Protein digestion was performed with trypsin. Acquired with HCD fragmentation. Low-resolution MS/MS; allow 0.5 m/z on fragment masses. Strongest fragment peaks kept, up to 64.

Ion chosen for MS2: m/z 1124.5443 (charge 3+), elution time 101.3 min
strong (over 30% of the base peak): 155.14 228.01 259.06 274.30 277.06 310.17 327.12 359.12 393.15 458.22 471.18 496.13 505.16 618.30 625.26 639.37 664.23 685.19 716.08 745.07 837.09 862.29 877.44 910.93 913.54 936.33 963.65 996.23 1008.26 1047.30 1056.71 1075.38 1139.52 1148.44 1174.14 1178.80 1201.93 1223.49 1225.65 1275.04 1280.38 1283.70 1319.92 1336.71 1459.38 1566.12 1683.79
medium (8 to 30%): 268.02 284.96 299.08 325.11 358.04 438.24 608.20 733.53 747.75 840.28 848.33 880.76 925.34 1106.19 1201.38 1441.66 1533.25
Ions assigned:
359.12 → y3
458.22 → y4
733.53 → y6
862.29 → y7
1225.65 → y10
963.65 → y17++
1280.38 → y22++
1336.71 → y23++
1566.12 → y27++
155.14 → b2
1319.92 → b24++
228.01 → y2-H2O
325.11 → b4-H2O
438.24 → b5-H2O
1201.38 → b11-NH3
Best hit: GPSTLDELFEELDKN[Deamidated]GDGEVSFEEFQVLVK
Estimated confidence: 0.65
Observed mass: 3370.611 Da